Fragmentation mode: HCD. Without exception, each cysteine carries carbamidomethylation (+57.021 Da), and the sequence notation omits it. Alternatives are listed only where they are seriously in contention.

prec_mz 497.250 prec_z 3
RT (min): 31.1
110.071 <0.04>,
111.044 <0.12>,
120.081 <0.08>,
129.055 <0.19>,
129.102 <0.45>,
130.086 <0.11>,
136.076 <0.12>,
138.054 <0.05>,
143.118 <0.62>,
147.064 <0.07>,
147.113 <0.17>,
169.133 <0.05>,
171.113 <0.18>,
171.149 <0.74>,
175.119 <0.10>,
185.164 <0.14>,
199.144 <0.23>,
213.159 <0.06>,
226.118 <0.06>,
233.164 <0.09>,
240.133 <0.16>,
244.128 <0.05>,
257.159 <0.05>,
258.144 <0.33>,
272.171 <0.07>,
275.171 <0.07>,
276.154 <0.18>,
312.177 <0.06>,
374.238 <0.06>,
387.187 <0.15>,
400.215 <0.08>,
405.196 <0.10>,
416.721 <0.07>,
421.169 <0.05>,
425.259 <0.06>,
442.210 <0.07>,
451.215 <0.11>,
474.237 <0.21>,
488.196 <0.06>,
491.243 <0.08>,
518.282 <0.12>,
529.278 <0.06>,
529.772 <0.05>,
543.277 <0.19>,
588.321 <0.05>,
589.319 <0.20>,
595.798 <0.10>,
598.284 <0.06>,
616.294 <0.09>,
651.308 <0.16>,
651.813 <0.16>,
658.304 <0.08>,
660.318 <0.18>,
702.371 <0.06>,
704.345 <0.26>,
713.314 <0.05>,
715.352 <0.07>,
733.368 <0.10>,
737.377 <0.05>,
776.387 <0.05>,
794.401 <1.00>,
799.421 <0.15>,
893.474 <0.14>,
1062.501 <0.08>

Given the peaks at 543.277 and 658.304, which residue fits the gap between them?
The match is aspartate (D): gap 115.027, residue mass 115.027.

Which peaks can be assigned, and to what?
ion	m/z
y1 +K	147.113
y2 +E	276.154
y3 +E	405.196
y4 +I	518.282
y5 +A	589.319
y6 +D	704.345
y7²⁺ +K	416.721
y8²⁺ +D	474.237
y9 +D	1062.501
y10²⁺ +K	595.798
y11²⁺ +E	660.318
b2 +GL	171.113
b5 +EKD	543.277
b6 +D	658.304
b8²⁺ +KD	451.215
y1-H2O	129.102
y1-NH3	130.086
y2-H2O	258.144
y3-H2O	387.187
y11-H2O²⁺	651.308
b8-H2O²⁺	442.210
a2	143.118
parent-H2O³⁺	491.243
int(KD)	244.128
int(EKDD)	488.196
y11-H2O²⁺ iso1	651.813

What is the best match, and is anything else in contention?
#1 GLEKDDKDAIEEK (very high, 99%)

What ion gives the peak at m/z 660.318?
The m/z 660.318 peak is y11²⁺, meaning the last 11 residues (EKDDKDAIEEK), charge 2+.

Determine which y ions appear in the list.
y1, y2, y3, y4, y5, y6, y7, y8, y9, y10 and y11.

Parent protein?
Lon protease homolog, mitochondrial (LONP1, P36776), residues 408 to 420.